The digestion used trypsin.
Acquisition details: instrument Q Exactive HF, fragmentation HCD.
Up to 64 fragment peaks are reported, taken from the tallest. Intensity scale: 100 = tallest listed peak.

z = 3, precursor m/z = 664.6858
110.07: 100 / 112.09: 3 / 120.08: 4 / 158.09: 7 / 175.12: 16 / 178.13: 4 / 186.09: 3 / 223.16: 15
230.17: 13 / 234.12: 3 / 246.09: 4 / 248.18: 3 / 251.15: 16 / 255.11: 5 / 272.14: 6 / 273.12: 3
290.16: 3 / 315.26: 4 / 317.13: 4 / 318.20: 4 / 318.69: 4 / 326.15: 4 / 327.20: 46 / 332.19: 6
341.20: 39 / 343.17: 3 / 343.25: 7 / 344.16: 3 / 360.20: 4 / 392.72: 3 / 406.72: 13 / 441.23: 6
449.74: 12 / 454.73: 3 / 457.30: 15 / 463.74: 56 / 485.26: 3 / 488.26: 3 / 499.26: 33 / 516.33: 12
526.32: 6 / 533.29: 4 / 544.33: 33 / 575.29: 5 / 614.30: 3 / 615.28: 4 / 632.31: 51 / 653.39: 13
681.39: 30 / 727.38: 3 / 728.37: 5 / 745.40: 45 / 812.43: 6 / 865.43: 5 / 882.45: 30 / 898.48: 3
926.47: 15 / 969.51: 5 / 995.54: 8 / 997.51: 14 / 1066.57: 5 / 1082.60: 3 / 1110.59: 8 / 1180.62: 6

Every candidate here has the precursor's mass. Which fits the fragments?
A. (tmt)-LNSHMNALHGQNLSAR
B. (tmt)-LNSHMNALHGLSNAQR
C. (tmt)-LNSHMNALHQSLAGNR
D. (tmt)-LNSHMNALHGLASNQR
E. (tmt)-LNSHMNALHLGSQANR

(tmt)-LNSHMNALHLGSQANR, labeled E. Matched b and y ions by option: 18 for A, 20 for B, 18 for C, 19 for D and 22 for E.

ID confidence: confident
Matched peaks:
175.12	y1+
360.20	y3+
488.26	y4+
575.29	y5+
632.31	y6+
745.40	y7+
882.45	y8+
995.54	y9+
1066.57	y10+
1180.62	y11+
343.25	b1+
457.30	b2+
544.33	b3+
681.39	b4+
341.20	b4++
812.43	b5+
406.72	b5++
926.47	b6+
463.74	b6++
997.51	b7+
499.26	b7++
1110.59	b8+
158.09	y1-NH3+
272.14	y2-NH3+
343.17	y3-NH3+
614.30	y6-H2O+
615.28	y6-NH3+
727.38	y7-H2O+
728.37	y7-NH3+
865.43	y8-NH3+
526.32	b3-H2O+
332.19	b4-H2O++
454.73	b6-H2O++
315.26	a1+
516.33	a3+
653.39	a4+
898.48	a6+
969.51	a7+
1082.60	a8+
186.09	internal NA
223.16	internal LH-CO
246.09	internal MN
251.15	internal LH
255.11	internal GSQ-H2O
273.12	internal GSQ
317.13	internal MNA
344.16	internal GSQA
110.07	imm H
112.09	imm R-NH3
230.17	cleaved tag